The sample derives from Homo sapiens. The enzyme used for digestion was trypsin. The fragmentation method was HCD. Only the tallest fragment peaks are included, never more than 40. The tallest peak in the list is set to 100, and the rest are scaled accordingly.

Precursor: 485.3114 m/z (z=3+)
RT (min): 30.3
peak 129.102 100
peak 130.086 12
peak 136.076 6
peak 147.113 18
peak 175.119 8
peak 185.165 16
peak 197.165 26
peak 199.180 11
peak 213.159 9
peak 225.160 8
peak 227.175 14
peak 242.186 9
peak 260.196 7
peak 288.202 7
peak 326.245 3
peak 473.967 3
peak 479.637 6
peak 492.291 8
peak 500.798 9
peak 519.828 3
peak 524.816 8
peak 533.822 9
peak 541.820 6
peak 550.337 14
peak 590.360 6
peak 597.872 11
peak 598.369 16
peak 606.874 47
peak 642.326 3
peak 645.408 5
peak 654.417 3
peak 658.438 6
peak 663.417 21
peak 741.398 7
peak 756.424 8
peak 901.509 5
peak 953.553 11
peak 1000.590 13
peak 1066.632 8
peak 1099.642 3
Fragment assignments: y1 = 147.113 | y2 = 260.196 | y5 = 658.438 | y8 = 1000.590 | y8²⁺ = 500.798 | y9²⁺ = 550.337 | y10²⁺ = 606.874 | y11²⁺ = 663.417 | b2 = 242.186 | b9 = 1066.632 | b9²⁺ = 533.822 | b10²⁺ = 597.872 | b11²⁺ = 654.417 | y1-H2O = 129.102 | y1-NH3 = 130.086 | y8-NH3²⁺ = 492.291 | y9-NH3²⁺ = 541.820 | b2-NH3 = 225.160 | b9-H2O²⁺ = 524.816 | b11-H2O²⁺ = 645.408 | precursor-NH3³⁺ = 479.637 | internal LV-CO = 185.165 | internal IL-CO = 199.180 | internal LV = 213.159 | internal IL = 227.175 | internal ILV = 326.245 | b10²⁺ iso1 = 598.369
Ranking:
1. KILVVQDRNKLK: secure
Mods: none; Theoretical neutral mass: 1452.9140 Da; Explained intensity: 80%; Bonds covered: 8 of 11; Source protein: Nucleoside diphosphate-linked moiety X motif 6 (NUDT6, P53370); Position in protein: 157-168; Protein's organism: Homo sapiens; Observed mass: 1452.912 Da; Stretches of unproven order: V5-D7, R8-N9